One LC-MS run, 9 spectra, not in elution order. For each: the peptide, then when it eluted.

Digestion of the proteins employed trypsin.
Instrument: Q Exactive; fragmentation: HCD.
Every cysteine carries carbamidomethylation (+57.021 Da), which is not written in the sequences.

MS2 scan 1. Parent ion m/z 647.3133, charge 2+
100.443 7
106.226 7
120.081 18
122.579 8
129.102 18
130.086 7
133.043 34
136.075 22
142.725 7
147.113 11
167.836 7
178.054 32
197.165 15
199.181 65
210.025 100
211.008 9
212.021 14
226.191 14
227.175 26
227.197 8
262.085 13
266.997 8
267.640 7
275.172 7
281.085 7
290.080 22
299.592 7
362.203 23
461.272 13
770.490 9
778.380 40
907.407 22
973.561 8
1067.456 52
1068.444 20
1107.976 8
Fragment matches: 147.113 [y1+ +K] | 275.172 [y2+ +Q] | 362.203 [y3+ +S] | 461.272 [y4+ +V] | 778.380 [y7+ +MGE] | 907.407 [y8+ +E] | 1067.456 [y9+ +C] | 227.175 [b2+ +LL] | 129.102 [y1-H2O+] | 130.086 [y1-NH3+] | 199.181 [a2+] | 133.043 [imm C(cam)]
Leading candidate: LLCEMGEVSQK (confident, 99%)
tR = 37.9 min

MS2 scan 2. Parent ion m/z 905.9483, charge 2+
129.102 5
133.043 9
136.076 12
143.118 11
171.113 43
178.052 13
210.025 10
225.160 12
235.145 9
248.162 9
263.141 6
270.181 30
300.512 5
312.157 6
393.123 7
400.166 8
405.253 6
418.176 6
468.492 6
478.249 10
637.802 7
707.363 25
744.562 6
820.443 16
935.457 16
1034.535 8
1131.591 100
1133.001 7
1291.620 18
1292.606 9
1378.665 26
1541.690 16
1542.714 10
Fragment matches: 248.162 [y2+ +TK] | 478.249 [y4+ +TE] | 707.363 [y6+ +TQ] | 820.443 [y7+ +I] | 935.457 [y8+ +D] | 1034.535 [y9+ +V] | 1131.591 [y10+ +P] | 1291.620 [y11+ +C] | 1378.665 [y12+ +S] | 1541.690 [y13+ +Y] | 171.113 [b2+ +VA] | 270.181 [b3+ +V] | 129.102 [y1-H2O+] | 637.802 [y11-NH3++] | 143.118 [a2+] | 235.145 [int. VY-CO] | 263.141 [int. VY] | 312.157 [int. PVD] | 133.043 [imm C(cam)] | 136.076 [imm Y]
Leading candidate: VAVYSCPVDITQTETK (confident, 99%)
tR = 43.2 min

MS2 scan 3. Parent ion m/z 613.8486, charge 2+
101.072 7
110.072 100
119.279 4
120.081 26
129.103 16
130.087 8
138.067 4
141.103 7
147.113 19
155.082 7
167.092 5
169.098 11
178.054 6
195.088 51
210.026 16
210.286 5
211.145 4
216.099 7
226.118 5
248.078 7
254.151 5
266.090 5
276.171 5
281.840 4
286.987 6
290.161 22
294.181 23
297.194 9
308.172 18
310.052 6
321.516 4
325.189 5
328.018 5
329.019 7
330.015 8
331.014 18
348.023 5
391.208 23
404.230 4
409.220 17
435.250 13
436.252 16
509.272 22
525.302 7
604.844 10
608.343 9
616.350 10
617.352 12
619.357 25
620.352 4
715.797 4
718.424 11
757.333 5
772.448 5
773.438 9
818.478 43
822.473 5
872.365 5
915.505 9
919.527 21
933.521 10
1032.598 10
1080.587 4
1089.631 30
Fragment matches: 147.113 [y1+ +K] | 294.181 [y2+ +F] | 509.272 [y4+ +SQ] | 608.343 [y5+ +V] | 818.478 [y7+ +PI] | 919.527 [y8+ +T] | 1089.631 [y10+ +GL] | 195.088 [b2+ +HG] | 308.172 [b3+ +L] | 409.220 [b4+ +T] | 619.357 [b6+ +PI] | 718.424 [b7+ +V] | 933.521 [b9+ +SQ] | 1080.587 [b10+ +F] | 129.103 [y1-H2O+] | 130.087 [y1-NH3+] | 276.171 [y2-H2O+] | 404.230 [y3-H2O+] | 290.161 [b3-H2O+] | 391.208 [b4-H2O+] | 915.505 [b9-H2O+] | 167.092 [a2+] | 604.844 [precursor-H2O++] | 211.145 [int. PI] | 216.099 [int. SQ] | 525.302 [int. PIVSQ] | 101.072 [imm Q] | 110.072 [imm H] | 120.081 [imm F]
Leading candidate: HGLTPIVSQFK (confident, 99%)
tR = 39.1 min

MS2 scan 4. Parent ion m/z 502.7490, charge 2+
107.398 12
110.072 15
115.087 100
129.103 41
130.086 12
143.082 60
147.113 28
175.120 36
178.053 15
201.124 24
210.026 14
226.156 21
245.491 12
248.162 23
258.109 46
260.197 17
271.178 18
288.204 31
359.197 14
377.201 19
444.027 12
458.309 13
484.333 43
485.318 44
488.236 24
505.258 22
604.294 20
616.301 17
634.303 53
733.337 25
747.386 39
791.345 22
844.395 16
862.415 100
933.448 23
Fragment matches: 147.113 [y1+ +K] | 248.162 [y2+ +T] | 377.201 [y3+ +E] | 505.258 [y4+ +Q] | 634.303 [y5+ +E] | 747.386 [y6+ +L] | 862.415 [y7+ +D] | 933.448 [y8+ +A] | 143.082 [b2+ +AA] | 258.109 [b3+ +D] | 129.103 [y1-H2O+] | 130.086 [y1-NH3+] | 359.197 [y3-H2O+] | 488.236 [y4-NH3+] | 616.301 [y5-H2O+] | 844.395 [y7-H2O+] | 115.087 [a2+]
Leading candidate: AADLEQETK (confident, 99%)
tR = 27.2 min

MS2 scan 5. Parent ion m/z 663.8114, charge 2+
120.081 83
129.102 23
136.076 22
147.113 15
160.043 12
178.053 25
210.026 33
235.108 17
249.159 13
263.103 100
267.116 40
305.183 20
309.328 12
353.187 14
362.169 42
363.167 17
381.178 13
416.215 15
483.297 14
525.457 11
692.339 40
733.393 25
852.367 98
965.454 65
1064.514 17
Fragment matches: 147.113 [y1+ +K] | 305.183 [y3+ +GT] | 692.339 [y6+ +CVQ] | 852.367 [y7+ +C] | 965.454 [y8+ +L] | 1064.514 [y9+ +V] | 263.103 [b2+ +FD] | 362.169 [b3+ +V] | 129.102 [y1-H2O+] | 416.215 [y4-NH3+] | 235.108 [a2+] | 120.081 [imm F]
Leading candidate: FDVLCCVQGTK (confident, 99%)
tR = 45.5 min

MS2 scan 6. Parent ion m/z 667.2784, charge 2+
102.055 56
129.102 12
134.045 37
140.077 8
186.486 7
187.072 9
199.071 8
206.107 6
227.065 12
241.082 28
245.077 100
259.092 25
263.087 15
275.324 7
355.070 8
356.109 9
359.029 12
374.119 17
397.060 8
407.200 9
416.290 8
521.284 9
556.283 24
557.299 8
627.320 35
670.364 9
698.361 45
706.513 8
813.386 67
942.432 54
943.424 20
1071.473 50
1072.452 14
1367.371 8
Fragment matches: 134.045 [y1+ +D] | 263.087 [y2+ +E] | 556.283 [b7+] | 627.320 [b8+ +A] | 698.361 [b9+ +A] | 813.386 [b10+ +D] | 407.200 [b10++] | 942.432 [b11+ +E] | 1071.473 [b12+ +E] | 245.077 [y2-H2O+] | 374.119 [y3-H2O+] | 670.364 [a9+] | 187.072 [int. AD] | 241.082 [int. EE-H2O] | 259.092 [int. EE] | 102.055 [imm E]
Leading candidate: KGQGGGAAADEEED (confident, 99%)
tR = 24.3 min

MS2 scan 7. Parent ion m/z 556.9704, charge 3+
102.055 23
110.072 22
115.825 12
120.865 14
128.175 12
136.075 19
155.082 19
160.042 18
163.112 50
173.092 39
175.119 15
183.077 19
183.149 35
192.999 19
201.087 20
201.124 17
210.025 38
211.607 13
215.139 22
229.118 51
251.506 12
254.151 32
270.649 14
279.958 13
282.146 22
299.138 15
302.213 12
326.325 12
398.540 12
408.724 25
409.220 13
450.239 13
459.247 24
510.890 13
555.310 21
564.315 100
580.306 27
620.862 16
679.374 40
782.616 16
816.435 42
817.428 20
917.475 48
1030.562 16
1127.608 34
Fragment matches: 175.119 [y1+ +R] | 580.306 [y4+ +ELY] | 679.374 [y5+ +V] | 816.435 [y6+ +H] | 408.724 [y6++] | 917.475 [y7+ +T] | 459.247 [y7++] | 1030.562 [y8+ +L] | 1127.608 [y9+ +P] | 564.315 [y9++] | 620.862 [y10++ +L] | 201.087 [b2+ +EA] | 450.239 [y7-H2O++] | 555.310 [y9-H2O++] | 183.077 [b2-H2O+] | 282.146 [b3-H2O+] | 102.055 [a1+] | 173.092 [a2+] | 201.124 [int. VE-CO] | 215.139 [int. LT] | 229.118 [int. VE] | 110.072 [imm H] | 136.075 [imm Y]
Leading candidate: EAVELPLTHVELYR (confident, 99%)
tR = 50.1 min

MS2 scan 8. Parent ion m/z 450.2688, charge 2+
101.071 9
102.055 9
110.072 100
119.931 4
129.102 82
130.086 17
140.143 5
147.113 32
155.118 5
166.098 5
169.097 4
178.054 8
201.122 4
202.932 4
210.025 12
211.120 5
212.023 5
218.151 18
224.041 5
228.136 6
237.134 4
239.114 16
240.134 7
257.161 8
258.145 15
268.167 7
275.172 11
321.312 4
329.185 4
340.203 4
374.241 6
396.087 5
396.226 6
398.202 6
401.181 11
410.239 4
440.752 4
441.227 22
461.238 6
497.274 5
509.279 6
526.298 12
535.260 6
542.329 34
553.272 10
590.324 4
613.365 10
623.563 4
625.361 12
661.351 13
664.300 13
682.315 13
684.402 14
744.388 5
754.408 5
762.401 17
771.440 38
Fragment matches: 147.113 [y1+ +K] | 275.172 [y2+ +Q] | 374.241 [y3+ +V] | 542.329 [y5+ +PA] | 613.365 [y6+ +A] | 684.402 [y7+ +A] | 771.440 [y8+ +S] | 228.136 [b5++] | 526.298 [b6+ +A] | 625.361 [b7+ +V] | 129.102 [y1-H2O+] | 130.086 [y1-NH3+] | 257.161 [y2-H2O+] | 258.145 [y2-NH3+] | 754.408 [y8-NH3+] | 340.203 [b4-H2O+] | 509.279 [b6-NH3+] | 240.134 [int. AAP] | 268.167 [int. PAV] | 396.226 [int. PAVQ] | 101.071 [imm Q]
Leading candidate: KSAAPAVQK (confident, 99%)
tR = 23.9 min

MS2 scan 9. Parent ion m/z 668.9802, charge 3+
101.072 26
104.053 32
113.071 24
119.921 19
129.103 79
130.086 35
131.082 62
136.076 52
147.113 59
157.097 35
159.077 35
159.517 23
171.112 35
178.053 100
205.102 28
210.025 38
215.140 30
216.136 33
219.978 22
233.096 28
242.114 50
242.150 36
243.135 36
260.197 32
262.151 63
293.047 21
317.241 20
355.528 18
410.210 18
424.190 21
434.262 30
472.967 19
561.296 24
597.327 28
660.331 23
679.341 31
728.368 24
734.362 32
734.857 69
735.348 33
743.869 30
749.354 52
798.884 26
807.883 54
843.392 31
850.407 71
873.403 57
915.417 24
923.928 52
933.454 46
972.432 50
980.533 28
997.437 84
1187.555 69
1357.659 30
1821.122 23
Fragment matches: 147.113 [y1+ +K] | 260.197 [y2+ +L] | 434.262 [y4+ +SS] | 597.327 [y5+ +Y] | 728.368 [y6+ +M] | 843.392 [y7+ +D] | 972.432 [y8+ +E] | 1187.555 [y10+ +SK] | 1357.659 [y12+ +GI] | 679.341 [y12++] | 807.883 [y14++ +EQ] | 873.403 [y15++ +M] | 923.928 [y16++ +T] | 159.077 [b2+ +AS] | 129.103 [y1-H2O+] | 130.086 [y1-NH3+] | 734.362 [y13-H2O++] | 734.857 [y13-NH3++] | 798.884 [y14-H2O++] | 915.417 [y16-NH3++] | 242.114 [b3-H2O+] | 131.082 [a2+] | 171.112 [int. GI] | 205.102 [int. TM-CO] | 216.136 [int. SK] | 233.096 [int. TM] | 101.072 [imm Q] | 104.053 [imm M] | 136.076 [imm Y]
Leading candidate: ASTMEQGISKEDMYSSLK (confident, 99%)
tR = 39.0 min